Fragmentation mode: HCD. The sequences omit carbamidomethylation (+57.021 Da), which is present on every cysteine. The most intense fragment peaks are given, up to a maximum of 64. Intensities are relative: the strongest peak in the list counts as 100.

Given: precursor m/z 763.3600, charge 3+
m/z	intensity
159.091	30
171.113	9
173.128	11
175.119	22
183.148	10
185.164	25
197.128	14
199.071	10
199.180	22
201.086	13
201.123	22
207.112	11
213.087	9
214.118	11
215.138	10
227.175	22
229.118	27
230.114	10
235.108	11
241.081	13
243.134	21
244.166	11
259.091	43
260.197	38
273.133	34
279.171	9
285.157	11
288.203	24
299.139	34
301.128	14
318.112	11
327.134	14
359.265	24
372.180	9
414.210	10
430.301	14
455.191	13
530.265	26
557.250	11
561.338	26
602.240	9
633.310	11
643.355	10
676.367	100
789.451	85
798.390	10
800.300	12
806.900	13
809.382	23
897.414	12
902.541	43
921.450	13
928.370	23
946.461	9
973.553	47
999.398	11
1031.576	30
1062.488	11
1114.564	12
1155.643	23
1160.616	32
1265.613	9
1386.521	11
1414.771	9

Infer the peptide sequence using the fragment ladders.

Converting the precursor at m/z 763.3600 (3+) to neutral mass gives 2287.058 Da.

Stepping through the y ions from the C-terminus, beginning from water plus a proton (19.018):
y2 260.197: +241.179 = maybe K + L/I; order not shown
y3 359.265: +99.068 = V
y4 430.301: +71.036 = A
y5 561.338: +131.037 = M
y6 676.367: +115.029 = D
y7 789.451: +113.084 = L/I
y8 902.541: +113.090 = L/I
y9 1031.576: +129.035 = E
y10 1160.616: +129.040 = E
Last y ion to MH+: 1127.45 = a gap, not read here

b ions read from the N-terminal end; the starting point is a proton (1.007):
b2 327.134: +326.127 = maybe Y + Y
b3 455.191: +128.057 = Q
b? 800.300: +345.109 = a gap, not read here
b? 928.370: +128.070 = Q
b? 999.398: +71.028 = A
b? 1386.521: +387.123 = a gap, not read here

Given the precursor mass, the b ion at 999.398 and the y ion at 1160.616 break bonds that are 129.06 apart: E

Partial sequence: (326.127 Da)Q(345.109 Da)QAEEELLDMAV(241.179 Da). I and L are not distinguished.

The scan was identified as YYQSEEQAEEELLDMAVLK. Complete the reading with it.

The gap of 326.127 is YY, calculated 326.127.
The gap of 345.109 is SEE, calculated 345.117.
The gap of 241.179 is LK, calculated 241.179.
Total: 2287.057 Da calculated, 2287.058 Da from the precursor.

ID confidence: 0.99
Peak annotations: y6 at 676.367, y7 at 789.451, y8 at 902.541, y2 at 260.197, a2 at 299.139, y10 at 1160.616, y9 at 1031.576, y5 at 561.338, y3 at 359.265, b7 at 928.370, b2 at 327.134, y4 at 430.301, b3 at 455.191, b6 at 800.300, b11 at 1386.521, internal DMA at 318.112, b8 at 999.398